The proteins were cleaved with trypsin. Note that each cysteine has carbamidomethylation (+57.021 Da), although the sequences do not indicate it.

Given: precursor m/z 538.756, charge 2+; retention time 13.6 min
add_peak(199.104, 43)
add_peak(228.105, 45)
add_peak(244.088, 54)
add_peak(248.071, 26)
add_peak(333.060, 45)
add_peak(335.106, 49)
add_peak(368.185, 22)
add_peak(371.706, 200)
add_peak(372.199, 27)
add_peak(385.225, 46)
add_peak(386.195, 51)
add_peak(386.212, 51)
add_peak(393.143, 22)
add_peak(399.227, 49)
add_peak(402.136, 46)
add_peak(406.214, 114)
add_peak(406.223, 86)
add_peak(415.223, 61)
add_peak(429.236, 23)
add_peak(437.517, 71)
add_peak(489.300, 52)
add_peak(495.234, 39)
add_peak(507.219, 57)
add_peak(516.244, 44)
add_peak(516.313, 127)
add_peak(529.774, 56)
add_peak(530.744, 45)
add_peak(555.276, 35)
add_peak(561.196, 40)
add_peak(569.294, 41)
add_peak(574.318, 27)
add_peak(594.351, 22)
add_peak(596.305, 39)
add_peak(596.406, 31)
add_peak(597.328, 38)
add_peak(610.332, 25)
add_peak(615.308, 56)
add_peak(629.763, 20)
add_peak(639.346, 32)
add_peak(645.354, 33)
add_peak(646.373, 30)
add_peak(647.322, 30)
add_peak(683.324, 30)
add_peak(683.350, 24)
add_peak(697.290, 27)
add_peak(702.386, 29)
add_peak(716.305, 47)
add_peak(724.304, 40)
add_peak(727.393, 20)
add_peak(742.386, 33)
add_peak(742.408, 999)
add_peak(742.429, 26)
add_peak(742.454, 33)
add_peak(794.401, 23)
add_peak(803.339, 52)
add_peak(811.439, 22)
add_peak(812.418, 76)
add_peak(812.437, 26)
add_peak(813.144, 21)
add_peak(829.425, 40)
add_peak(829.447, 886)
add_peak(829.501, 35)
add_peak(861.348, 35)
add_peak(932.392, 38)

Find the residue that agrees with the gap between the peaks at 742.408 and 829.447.
Measured gap 87.039 versus residue mass 87.032: a match to serine (S).

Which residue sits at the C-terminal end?
That is lysine (K).

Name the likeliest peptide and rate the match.
  SCSPELQQK - near certain, 99%

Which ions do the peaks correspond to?
742.408 = y6 | 829.447 = y7 | 371.706 = y6²⁺ | 516.313 = y4 | 406.223 = y7-H2O²⁺ | 812.418 = y7-NH3 | 415.223 = y7²⁺ | 335.106 = b3 | 561.196 = b5 | 495.234 = y8²⁺ | 596.305 = int PELQQ | 645.354 = y5 | 248.071 = b2 | 811.439 = y7-H2O

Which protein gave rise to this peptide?
Carbonyl reductase [NADPH] 1 (CBR1, P16152), residues 149 to 157.